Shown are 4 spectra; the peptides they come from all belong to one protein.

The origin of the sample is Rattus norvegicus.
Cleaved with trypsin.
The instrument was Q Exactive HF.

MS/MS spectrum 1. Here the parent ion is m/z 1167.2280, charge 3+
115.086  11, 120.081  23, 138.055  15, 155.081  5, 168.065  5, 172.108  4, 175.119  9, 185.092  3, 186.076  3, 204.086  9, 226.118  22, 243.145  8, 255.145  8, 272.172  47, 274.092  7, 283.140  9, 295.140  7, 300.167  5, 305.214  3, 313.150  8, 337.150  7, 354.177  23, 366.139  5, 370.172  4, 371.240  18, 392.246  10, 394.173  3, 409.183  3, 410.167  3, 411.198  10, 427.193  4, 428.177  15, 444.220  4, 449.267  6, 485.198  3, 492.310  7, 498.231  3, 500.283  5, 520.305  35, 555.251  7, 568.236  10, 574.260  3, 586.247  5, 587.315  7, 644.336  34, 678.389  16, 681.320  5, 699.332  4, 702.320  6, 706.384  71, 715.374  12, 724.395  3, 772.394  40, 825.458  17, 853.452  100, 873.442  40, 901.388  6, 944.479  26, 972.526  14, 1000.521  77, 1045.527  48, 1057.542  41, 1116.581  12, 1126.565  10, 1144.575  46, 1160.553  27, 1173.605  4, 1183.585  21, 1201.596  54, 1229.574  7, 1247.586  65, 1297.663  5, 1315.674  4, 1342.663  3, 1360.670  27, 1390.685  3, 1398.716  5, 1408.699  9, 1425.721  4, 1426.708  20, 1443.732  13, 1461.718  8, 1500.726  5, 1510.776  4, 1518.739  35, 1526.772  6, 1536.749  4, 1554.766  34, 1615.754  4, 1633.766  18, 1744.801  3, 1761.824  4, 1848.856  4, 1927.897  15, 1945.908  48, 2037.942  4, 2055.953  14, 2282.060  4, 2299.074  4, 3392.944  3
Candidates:
* [TMTpro]-SGAWFFGSGPQQPSQDGTLSDTATGAGSEVPR [99%]
Matched peaks:
- 120.081: imm. F
- 155.081: internal-GP
- 175.119: y1
- 185.092: internal-PS
- 226.118: internal-PQ
- 255.145: y2-NH3
- 272.172: y2
- 283.140: internal-GPQ
- 295.140: internal-QPS-H2O
- 305.214: intact tag
- 313.150: internal-QPS
- 354.177: internal-PQQ
- 370.172: internal-SGPQ
- 371.240: y3
- 392.246: b1
- 411.198: internal-GPQQ
- 428.177: internal-PSQD
- 449.267: b2
- 485.198: internal-PSQDG
- 492.310: a3
- 500.283: y4
- 520.305: b3
- 586.247: internal-PSQDGT
- 587.315: y5
- 644.336: y6
- 678.389: a4
- 706.384: b4
- 715.374: y7
- 772.394: y8
- 825.458: a5
- 853.452: b5
- 873.442: y9
- 944.479: y10
- 972.526: a6
- 1000.521: b6
- 1045.527: y11
- 1057.542: b7
- 1116.581: a8
- 1126.565: b8-H2O
- 1144.575: b8
- 1160.553: y12
- 1173.605: a9
- 1183.585: b9-H2O
- 1201.596: b9
- 1229.574: y13-H2O
- 1247.586: y13
- 1342.663: y14-H2O
- 1360.670: y14
- 1398.716: a11
- 1408.699: b11-H2O
- 1426.708: b11
- 1461.718: y15
- 1500.726: y16-H2O
- 1518.739: y16
- 1526.772: a12
- 1536.749: b12-H2O
- 1554.766: b12
- 1615.754: y17-H2O
- 1633.766: y17
- 1744.801: y18-NH3
- 1761.824: y18
- 1848.856: y19
- 1927.897: y20-H2O
- 1945.908: y20
- 2055.953: y21-H2O
- 2282.060: y23-NH3
- 2299.074: y23

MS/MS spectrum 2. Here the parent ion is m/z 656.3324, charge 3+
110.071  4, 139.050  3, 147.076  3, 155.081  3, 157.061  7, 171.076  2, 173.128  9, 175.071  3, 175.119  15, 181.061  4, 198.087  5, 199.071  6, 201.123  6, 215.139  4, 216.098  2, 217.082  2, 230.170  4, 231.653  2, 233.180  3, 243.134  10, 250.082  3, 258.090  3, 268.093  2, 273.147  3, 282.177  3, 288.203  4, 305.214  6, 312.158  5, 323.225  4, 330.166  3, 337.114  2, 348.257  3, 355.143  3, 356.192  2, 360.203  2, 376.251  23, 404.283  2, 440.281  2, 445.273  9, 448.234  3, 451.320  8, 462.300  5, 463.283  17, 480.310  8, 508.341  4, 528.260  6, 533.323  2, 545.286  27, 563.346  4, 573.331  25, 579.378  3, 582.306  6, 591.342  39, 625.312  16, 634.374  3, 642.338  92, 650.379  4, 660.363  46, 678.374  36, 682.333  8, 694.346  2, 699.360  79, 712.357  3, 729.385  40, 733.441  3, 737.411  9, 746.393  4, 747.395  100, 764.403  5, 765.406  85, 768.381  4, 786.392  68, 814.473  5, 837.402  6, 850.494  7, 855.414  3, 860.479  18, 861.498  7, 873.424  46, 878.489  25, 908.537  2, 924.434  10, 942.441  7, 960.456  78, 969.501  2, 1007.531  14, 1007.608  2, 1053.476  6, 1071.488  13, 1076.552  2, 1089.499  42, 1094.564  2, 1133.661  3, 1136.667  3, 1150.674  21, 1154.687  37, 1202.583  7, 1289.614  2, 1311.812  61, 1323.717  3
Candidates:
* [TMTpro]-ASQSSLESSSGPPC[Carbamidomethyl]IR [99%]
Matched peaks:
- 147.076: internal-SS-CO
- 155.081: internal-GP
- 157.061: internal-SS-H2O
- 173.128: internal-SL-CO
- 175.071: internal-SS
- 175.119: y1
- 198.087: internal-SQ-H2O
- 199.071: internal-ES-H2O
- 201.123: internal-SL
- 215.139: internal-LE-CO
- 216.098: internal-SQ
- 217.082: internal-ES
- 243.134: internal-LE
- 258.090: internal-PC[Carbamidomethyl]
- 273.147: y4++
- 288.203: y2
- 305.214: intact tag
- 312.158: internal-SLE-H2O
- 330.166: internal-SLE
- 348.257: a1
- 355.143: internal-PPC[Carbamidomethyl]
- 376.251: b1
- 445.273: b2-H2O
- 448.234: y3
- 463.283: b2
- 528.260: y4-NH3
- 545.286: y4
- 563.346: a3
- 573.331: b3-H2O
- 591.342: b3
- 625.312: y5-NH3
- 642.338: y5
- 650.379: a4
- 660.363: b4-H2O
- 678.374: b4
- 682.333: y6-NH3
- 699.360: y6
- 737.411: a5
- 747.395: b5-H2O
- 765.406: b5
- 768.381: y7-H2O
- 786.392: y7
- 850.494: a6
- 855.414: y8-H2O
- 860.479: b6-H2O
- 873.424: y8
- 878.489: b6
- 942.441: y9-H2O
- 960.456: y9
- 1007.531: b7
- 1071.488: y10-H2O
- 1076.552: b8-H2O
- 1089.499: y10
- 1094.564: b8
- 1202.583: y11
- 1289.614: y12

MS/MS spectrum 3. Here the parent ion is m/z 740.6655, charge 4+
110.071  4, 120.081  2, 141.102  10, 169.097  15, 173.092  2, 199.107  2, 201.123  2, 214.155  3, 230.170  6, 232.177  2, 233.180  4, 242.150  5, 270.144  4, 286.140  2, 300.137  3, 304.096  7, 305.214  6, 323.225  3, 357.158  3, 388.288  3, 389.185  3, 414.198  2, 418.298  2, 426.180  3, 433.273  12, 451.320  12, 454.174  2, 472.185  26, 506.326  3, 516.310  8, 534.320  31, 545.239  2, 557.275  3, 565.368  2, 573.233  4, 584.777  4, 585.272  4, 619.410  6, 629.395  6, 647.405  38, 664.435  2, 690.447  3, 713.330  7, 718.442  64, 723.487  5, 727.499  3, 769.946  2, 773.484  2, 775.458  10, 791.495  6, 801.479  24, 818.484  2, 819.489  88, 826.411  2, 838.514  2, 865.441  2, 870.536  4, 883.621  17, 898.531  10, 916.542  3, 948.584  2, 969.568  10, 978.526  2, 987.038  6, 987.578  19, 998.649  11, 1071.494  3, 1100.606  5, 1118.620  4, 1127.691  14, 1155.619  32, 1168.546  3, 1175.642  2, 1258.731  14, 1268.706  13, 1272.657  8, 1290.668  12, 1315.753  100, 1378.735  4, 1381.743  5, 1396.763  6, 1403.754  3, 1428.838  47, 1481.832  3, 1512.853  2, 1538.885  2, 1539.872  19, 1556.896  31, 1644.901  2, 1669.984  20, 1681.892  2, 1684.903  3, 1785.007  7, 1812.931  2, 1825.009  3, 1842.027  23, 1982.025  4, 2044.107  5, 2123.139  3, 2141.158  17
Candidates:
* [TMTpro]-QTLATPAMGDIQIGMEDK[TMTpro]K[TMTpro] [99%]
Matched peaks:
- 141.102: internal-PA-CO
- 169.097: internal-PA
- 173.092: internal-AT
- 199.107: internal-TP
- 214.155: internal-IQ-CO
- 242.150: internal-IQ
- 270.144: internal-ATP
- 286.140: internal-GDI
- 300.137: internal-PAM
- 304.096: internal-MGD
- 305.214: intact tag
- 357.158: internal-PAMG
- 414.198: internal-GDIQ
- 433.273: b1
- 451.320: y1
- 472.185: internal-PAMGD
- 506.326: a2
- 516.310: b2-H2O
- 534.320: b2
- 585.272: internal-PAMGDI
- 619.410: a3
- 629.395: b3-H2O
- 647.405: b3
- 690.447: a4
- 718.442: b4
- 769.946: y8-H2O++
- 791.495: a5
- 801.479: b5-H2O
- 819.489: b5
- 883.621: y2
- 898.531: b6-H2O
- 916.542: b6
- 969.568: b7-H2O
- 978.526: y12-NH3++
- 987.038: y12++
- 987.578: b7
- 998.649: y3
- 1100.606: b8-H2O
- 1118.620: b8
- 1127.691: y4
- 1175.642: b9
- 1258.731: y5
- 1272.657: b10-H2O
- 1290.668: b10
- 1315.753: y6
- 1403.754: b11
- 1428.838: y7
- 1538.885: y8-H2O
- 1539.872: y8-NH3
- 1556.896: y8
- 1644.901: b13
- 1669.984: y9
- 1684.903: b14-NH3
- 1785.007: y10
- 1825.009: y11-NH3
- 1842.027: y11
- 2044.107: y13
- 2123.139: y14-H2O
- 2141.158: y14

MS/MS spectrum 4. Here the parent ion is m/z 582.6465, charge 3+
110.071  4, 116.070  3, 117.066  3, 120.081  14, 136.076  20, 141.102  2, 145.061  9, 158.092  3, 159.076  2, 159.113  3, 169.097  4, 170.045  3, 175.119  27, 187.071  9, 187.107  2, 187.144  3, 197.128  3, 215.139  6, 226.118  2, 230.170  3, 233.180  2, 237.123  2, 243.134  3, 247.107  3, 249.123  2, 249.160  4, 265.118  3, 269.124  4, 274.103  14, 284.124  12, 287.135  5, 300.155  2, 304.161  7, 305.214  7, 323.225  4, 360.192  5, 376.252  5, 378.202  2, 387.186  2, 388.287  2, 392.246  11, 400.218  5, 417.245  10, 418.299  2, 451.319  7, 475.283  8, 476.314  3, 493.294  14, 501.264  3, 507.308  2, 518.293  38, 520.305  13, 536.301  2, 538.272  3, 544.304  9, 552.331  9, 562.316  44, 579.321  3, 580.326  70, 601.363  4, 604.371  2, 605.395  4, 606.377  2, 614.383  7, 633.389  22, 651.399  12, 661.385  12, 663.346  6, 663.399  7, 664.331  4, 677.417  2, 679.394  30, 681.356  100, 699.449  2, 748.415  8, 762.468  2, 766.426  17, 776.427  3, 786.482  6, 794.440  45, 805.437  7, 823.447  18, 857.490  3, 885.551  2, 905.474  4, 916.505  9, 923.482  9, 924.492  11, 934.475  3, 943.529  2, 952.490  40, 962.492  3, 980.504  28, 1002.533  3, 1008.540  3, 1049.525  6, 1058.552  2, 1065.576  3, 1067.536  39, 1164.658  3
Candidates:
* [TMTpro]-STSVSGEIYTLER [99%]
Matched peaks:
- 117.066: internal-SG-CO
- 136.076: imm. Y
- 145.061: internal-SG
- 158.092: y1-NH3
- 159.076: internal-GE-CO
- 159.113: internal-SV-CO
- 169.097: internal-SV-H2O
- 175.119: y1
- 187.071: internal-GE
- 187.107: internal-SV
- 187.144: internal-TL-CO
- 197.128: internal-TL-H2O
- 215.139: internal-TL
- 237.123: internal-YT-CO
- 243.134: internal-EI
- 247.107: internal-YT-H2O
- 265.118: internal-YT
- 274.103: internal-SGE
- 287.135: y2-NH3
- 300.155: internal-GEI
- 304.161: y2
- 305.214: intact tag
- 360.192: internal-IYT-H2O
- 378.202: internal-IYT
- 387.186: internal-SGEI
- 392.246: b1
- 400.218: y3-NH3
- 417.245: y3
- 475.283: b2-H2O
- 493.294: b2
- 501.264: y4-NH3
- 518.293: y4
- 552.331: a3
- 562.316: b3-H2O
- 580.326: b3
- 651.399: a4
- 661.385: b4-H2O
- 663.346: y5-H2O
- 664.331: y5-NH3
- 679.394: b4
- 681.356: y5
- 748.415: b5-H2O
- 766.426: b5
- 776.427: y6-H2O
- 794.440: y6
- 805.437: b6-H2O
- 823.447: b6
- 905.474: y7-H2O
- 923.482: y7
- 924.492: a7
- 934.475: b7-H2O
- 952.490: b7
- 962.492: y8-H2O
- 980.504: y8
- 1049.525: y9-H2O
- 1065.576: b8
- 1067.536: y9

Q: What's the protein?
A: Regulating synaptic membrane exocytosis protein 1 (Rims1, Q9JIR4).